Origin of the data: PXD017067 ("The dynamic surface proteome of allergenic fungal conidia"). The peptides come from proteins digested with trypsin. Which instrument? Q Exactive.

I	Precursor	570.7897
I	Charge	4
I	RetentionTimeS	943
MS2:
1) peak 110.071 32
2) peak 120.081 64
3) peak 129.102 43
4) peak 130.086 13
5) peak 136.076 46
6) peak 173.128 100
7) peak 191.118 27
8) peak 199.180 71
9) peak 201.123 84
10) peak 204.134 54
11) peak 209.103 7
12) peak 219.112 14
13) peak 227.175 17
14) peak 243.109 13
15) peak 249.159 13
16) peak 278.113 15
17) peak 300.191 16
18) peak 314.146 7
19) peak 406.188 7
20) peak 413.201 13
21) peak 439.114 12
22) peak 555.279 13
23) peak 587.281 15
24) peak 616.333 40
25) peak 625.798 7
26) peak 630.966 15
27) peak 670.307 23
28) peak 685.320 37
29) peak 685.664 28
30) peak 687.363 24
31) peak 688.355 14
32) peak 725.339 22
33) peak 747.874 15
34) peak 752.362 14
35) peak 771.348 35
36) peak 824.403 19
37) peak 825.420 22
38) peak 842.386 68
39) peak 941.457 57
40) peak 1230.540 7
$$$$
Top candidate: LLYNQAKAESNSHHAPLSDGK, 0.90
Mods: none; Precursor mass error: +0.1 ppm; Explained intensity: 40%; From protein: Ribonuclease mitogillin (AFUB_050860, B0Y2B4); Protein positions: 49-69; Order not shown by the fragments: N4-K7, A8-H14, P16-L17, S18-D19, G20-K21
Interpreted peaks:
| m/z | ion |
|---|---|
| 110.07 | imm. H |
| 129.10 | y1-H2O |
| 130.09 | y1-NH3 |
| 136.08 | imm. Y |
| 199.18 | a2 |
| 204.13 | y2 |
| 227.18 | b2 |
| 314.15 | internal-NQA |
| 406.19 | y4 |
| 413.20 | internal-PLSD |
| 616.33 | y6 |
| 630.97 | y18+++ |
| 685.32 | y19+++ |
| 687.36 | y7 |
| 725.34 | y14++ |
| 824.40 | b15-NH3++ |